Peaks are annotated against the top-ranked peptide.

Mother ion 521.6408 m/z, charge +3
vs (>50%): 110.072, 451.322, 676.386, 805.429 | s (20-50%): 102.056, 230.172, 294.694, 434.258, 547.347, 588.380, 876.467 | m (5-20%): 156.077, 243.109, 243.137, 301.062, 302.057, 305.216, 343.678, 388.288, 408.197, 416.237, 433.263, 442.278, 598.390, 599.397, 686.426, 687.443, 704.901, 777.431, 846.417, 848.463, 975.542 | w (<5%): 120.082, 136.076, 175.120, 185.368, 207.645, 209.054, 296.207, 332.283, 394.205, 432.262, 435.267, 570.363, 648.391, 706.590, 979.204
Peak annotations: {"110.072": "Imm-H", "451.322": "y1", "805.429": "b4", "676.386": "b3", "876.467": "b5", "294.694": "y2^2+", "588.380": "y2", "434.258": "b1", "102.056": "Imm-E", "547.347": "b2", "305.216": "cleaved tag", "687.443": "y3", "975.542": "b6", "777.431": "a4", "243.137": "internal-LE", "648.391": "a3", "435.267": "y5-18^2+"}
First choice: (+304.21)-ELEEAVHK(+304.21)
Match probability: 99%
PTMs: a TMTpro tag on the N-terminus and a TMTpro tag on K8 | Molecular formula: C57[13C]14H117N13[15N]4O21 | Calculated monoisotopic mass: 1561.8961 Da | Matched intensity: 73% | Precursor neutral mass: 1561.901 Da

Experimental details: The sample analysed here came from Mus musculus. The sample: material: medial prefrontal cortex. Enzyme used for proteolysis: trypsin. Measurements were performed with Orbitrap Fusion Lumos as the instrument.